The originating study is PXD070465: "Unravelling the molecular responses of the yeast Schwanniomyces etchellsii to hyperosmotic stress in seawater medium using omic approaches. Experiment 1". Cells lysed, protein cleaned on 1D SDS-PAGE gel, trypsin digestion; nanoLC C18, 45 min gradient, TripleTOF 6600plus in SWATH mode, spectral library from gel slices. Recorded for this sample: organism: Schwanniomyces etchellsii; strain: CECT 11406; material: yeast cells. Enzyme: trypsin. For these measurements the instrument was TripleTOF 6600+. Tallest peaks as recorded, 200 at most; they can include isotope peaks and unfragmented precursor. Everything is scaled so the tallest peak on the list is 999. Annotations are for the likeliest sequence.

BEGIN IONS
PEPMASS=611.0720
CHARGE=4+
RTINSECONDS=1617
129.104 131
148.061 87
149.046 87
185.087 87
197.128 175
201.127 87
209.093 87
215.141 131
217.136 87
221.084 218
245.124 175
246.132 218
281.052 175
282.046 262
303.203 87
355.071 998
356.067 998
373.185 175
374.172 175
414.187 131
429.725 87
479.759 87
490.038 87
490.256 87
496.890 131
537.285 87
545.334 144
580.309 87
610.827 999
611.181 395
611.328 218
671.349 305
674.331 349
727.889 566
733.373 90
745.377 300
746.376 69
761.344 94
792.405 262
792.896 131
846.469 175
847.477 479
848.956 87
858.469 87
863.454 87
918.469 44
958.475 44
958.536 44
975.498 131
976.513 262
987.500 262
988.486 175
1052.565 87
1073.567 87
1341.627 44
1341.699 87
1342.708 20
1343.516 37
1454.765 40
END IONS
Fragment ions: 727.89 = y13^2+ | 674.33 = b6 | 671.35 = y12^2+ | 745.38 = b7 | 792.41 = y14^2+ | 987.50 = b9 | 373.19 = b7^2+ | 129.10 = y1-18 | 429.73 = b8^2+ | 848.96 = y15^2+ | 858.47 = b8 | 1052.57 = y9 | 1341.70 = y12 | 746.38 = b7 iso1 | 1454.77 = y13 | 1342.71 = y12 iso1
Best hit: KSELSEALEISTTDLSYEGIKK
ID confidence: 90%
Could also be: nothing close
Modified residues: none | Monoisotopic mass: 2440.2585 Da | Mass error: +0.2 ppm | Intensity explained: 26% | Residues the ladder does not order: K1-E6, S11-T13, D14-K22
Further peaks fit a co-eluting peptide: FPEPGFLEGVK (2+), giving 303.20 = y3 | 374.17 = b3 | 545.33 = y5 | 846.47 = y8